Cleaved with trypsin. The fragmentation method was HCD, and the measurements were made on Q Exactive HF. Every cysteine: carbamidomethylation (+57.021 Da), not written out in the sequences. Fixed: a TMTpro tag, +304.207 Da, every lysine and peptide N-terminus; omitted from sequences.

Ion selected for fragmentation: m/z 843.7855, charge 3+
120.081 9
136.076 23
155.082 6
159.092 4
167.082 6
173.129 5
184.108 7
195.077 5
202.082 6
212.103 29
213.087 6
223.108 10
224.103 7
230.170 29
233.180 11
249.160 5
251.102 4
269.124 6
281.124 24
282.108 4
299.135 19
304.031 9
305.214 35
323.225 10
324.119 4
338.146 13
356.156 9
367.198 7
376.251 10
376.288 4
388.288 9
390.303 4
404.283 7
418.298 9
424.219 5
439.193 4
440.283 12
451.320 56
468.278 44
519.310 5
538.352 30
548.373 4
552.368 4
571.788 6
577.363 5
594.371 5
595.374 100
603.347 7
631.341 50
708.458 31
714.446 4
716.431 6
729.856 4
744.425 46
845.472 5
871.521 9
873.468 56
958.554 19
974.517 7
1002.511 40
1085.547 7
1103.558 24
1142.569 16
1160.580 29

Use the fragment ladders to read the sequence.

The precursor appears at m/z 843.7855 with charge 3+; its neutral mass is 2528.335 Da.

Start at 19.018 (water plus a proton) and follow the y series from the C-terminus:
y1 451.320: +432.302 = K(+304.21)
y2 538.352: +87.032 = S
y3 595.374: +57.022 = G
y4 708.458: +113.084 = L/I
y5 871.521: +163.063 = Y
y6 958.554: +87.033 = S
End of the y ladder to MH+: 1570.79 = residues left unassigned

b-ion ladder, read starting at the N-terminus, from a single proton (1.007):
b1 468.278: +467.271 = Y with the terminal +304.21
b2 631.341: +163.063 = Y
b3 744.425: +113.084 = L/I
b4 873.468: +129.043 = E
b5 1002.511: +129.043 = E
b6 1103.558: +101.047 = T
b7 1160.580: +57.022 = G

The complement of y 958.554 lies 411.22 from b 1160.580: residues left unassigned

The steps fix YYLEETG(411.22 Da)SYLGSK, where a mass stands for residues that they leave open. Each L may be isoleucine.

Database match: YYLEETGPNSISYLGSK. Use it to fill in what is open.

The gap of 411.22 is PNSI, calculated 411.212.
Whole peptide: calculated 2528.330 Da, measured 2528.335.

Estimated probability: 0.99
Ion assignments: 136.08 is imm. Y, 155.08 is int. GP, 184.11 is int. PN-CO, 202.08 is int. NS, 212.10 is int. PN, 223.11 is int. SY-CO, 251.10 is int. SY, 269.12 is int. GPN, 281.12 is int. PNS-H2O, 299.14 is int. PNS, 305.21 is cleaved tag, 356.16 is int. GPNS, 440.28 is a1, 451.32 is y1, 468.28 is b1, 538.35 is y2, 577.36 is y3-H2O, 595.37 is y3, 603.35 is a2, 631.34 is b2, 708.46 is y4, 716.43 is a3, 744.43 is b3, 845.47 is a4, 871.52 is y5, 873.47 is b4, 958.55 is y6, 974.52 is a5, 1002.51 is b5, 1085.55 is b6-H2O, 1103.56 is b6, 1142.57 is b7-H2O, 1160.58 is b7